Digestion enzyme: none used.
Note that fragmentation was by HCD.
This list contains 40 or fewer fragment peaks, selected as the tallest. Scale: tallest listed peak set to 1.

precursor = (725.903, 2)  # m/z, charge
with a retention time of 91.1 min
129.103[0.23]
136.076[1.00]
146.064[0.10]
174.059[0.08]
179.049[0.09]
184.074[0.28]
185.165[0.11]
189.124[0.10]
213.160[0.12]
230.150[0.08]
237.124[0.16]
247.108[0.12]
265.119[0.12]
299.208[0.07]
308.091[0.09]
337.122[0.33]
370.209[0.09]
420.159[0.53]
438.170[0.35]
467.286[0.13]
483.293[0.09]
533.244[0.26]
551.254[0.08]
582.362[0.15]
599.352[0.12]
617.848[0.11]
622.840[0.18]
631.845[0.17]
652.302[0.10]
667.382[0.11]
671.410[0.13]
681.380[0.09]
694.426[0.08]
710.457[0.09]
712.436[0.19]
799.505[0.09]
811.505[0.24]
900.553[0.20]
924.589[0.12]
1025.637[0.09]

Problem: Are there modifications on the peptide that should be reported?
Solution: Yes, modified as follows: acetylation on the N-terminus.

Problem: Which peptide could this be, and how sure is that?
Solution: [Acetyl]-MYTITKGPSKLVA [confident, 99%]

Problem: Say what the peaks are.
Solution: 189.124 is y2; 671.410 is y7; 799.505 is y8; 900.553 is y9; 174.059 is b1; 337.122 is b2; 438.170 is b3; 551.254 is b4; 652.302 is b5; 631.845 is b11++; 681.380 is b12++; 420.159 is b3-H2O; 533.244 is b4-H2O; 622.840 is b11-H2O++; 146.064 is a1; 185.165 is internal LV-CO; 213.160 is internal LV; 230.150 is internal TK; 237.124 is internal YT-CO; 247.108 is internal YT-H2O; 265.119 is internal YT; 370.209 is internal KGPS; 136.076 is immonium Y

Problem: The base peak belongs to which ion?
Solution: The ion immonium Y gives the peak at m/z 136.076; it corresponds to the immonium ion of tyrosine.

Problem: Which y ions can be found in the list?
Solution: y2, y7, y8 and y9.

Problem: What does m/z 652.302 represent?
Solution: m/z 652.302 is due to b5, that is, the first 5 residues (MYTIT), charge 1+.